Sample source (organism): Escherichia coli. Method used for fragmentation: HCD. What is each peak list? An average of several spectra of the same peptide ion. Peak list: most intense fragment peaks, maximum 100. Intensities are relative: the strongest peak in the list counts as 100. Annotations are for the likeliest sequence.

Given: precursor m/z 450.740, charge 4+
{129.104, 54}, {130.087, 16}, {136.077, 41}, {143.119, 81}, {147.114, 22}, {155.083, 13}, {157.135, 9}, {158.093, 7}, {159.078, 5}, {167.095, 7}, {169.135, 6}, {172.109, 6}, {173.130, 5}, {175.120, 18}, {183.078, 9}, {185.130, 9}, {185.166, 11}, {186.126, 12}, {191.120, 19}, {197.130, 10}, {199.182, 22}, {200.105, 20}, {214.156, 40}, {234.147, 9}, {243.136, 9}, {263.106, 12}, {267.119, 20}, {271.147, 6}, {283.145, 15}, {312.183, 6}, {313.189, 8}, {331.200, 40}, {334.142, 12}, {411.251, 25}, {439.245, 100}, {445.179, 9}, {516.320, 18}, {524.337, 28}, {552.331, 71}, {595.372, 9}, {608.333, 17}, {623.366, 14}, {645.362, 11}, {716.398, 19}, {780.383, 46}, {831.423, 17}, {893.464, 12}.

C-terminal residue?
Lysine (K).

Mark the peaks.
{"b4+": 439.245, "b5+": 552.331, "y1-H2O+": 129.104, "y3+": 331.200, "a5+": 524.337, "a4+": 411.251, "y1+": 147.114, "int AQ": 200.105, "y7+": 716.398, "y5+": 516.320, "y8+": 831.423, "y1-NH3+": 130.087, "b6+": 623.366, "int GP": 155.083, "int FD": 263.106, "int GK": 186.126, "int AFD": 334.142, "y6+": 645.362, "int AI-CO": 157.135, "int AI": 185.130, "a6+": 595.372, "y2+": 234.147, "y3-H2O+": 313.189, "int AQ-CO": 172.109, "int AQA": 271.147, "b6++": 312.183}

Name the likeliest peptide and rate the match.
1) (+57.02)-RGPAIAQAFDAEGKPSK (prob. 99%)

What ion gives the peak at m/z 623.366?
At m/z 623.366 the ion is b6+, which denotes the first 6 residues (RGPAIA), charge 1+.

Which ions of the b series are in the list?
b4, b5 and b6.